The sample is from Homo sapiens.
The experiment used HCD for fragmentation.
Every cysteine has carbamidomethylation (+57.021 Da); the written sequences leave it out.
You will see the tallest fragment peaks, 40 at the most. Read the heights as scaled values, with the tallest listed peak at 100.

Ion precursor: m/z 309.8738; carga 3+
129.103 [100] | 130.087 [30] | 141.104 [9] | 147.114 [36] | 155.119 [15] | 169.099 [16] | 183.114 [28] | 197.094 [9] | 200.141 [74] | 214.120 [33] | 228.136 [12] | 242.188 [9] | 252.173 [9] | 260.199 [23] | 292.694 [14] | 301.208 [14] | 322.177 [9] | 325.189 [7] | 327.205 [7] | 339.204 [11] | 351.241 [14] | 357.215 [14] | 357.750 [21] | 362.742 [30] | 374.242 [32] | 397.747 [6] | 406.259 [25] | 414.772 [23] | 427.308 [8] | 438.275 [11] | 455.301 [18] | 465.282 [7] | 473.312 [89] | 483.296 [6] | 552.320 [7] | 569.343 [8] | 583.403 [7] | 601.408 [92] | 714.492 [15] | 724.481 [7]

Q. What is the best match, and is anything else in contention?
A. VGGLKVNIK (prob. 99%)

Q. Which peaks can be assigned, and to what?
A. 129.103 = a2, 130.087 = y1-NH3, 147.114 = y1, 200.141 = int NI-CO, 214.120 = b3, 228.136 = int NI, 242.188 = y2-H2O, 260.199 = y2, 292.694 = y5-NH3^2, 301.208 = y5^2, 327.205 = b4, 357.215 = y3-NH3, 357.750 = y6^2, 374.242 = y3, 406.259 = y8-NH3^2, 414.772 = y8^2, 427.308 = a5, 438.275 = b5-NH3, 455.301 = b5, 473.312 = y4, 601.408 = y5, 714.492 = y6

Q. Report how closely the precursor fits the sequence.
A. The calculated m/z equals 309.8710; accordingly, the error equals +8.9 ppm.

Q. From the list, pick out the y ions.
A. y1, y2, y3, y4, y5, y6 and y8.

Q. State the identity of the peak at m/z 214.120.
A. m/z: 214.120 | Ion: b3 | Description: the first 3 residues (VGG), charge 1+

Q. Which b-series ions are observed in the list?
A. b3, b4 and b5.